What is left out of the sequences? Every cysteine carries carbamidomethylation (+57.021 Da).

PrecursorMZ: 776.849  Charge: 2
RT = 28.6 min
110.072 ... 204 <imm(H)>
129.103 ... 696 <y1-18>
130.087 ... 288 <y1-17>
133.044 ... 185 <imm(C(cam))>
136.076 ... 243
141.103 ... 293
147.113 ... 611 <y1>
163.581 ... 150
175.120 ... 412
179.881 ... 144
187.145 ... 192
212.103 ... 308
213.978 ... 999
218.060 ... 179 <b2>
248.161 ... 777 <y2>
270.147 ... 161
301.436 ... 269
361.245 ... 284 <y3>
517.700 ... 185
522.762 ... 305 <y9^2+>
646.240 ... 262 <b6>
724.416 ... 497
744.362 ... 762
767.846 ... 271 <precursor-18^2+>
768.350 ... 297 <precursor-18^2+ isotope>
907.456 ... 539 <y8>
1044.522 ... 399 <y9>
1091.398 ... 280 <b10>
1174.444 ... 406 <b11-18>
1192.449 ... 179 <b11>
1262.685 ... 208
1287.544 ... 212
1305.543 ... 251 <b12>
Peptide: GCSGFHGDCLTLTK (confidence 99%)
Formula: C64H101N19O22S2
Theoretical neutral mass: 1551.6810 Da
Share of listed intensity explained: 56%
Bonds covered: 7 of 13
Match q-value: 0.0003
Precursor neutral mass: 1551.683 Da

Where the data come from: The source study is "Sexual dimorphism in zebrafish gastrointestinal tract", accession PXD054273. Taxon: Danio rerio. Experimental condition: material: gastrointestinal tract. Protease used: trypsin. Fragmentation: HCD; instrument: Q Exactive HF.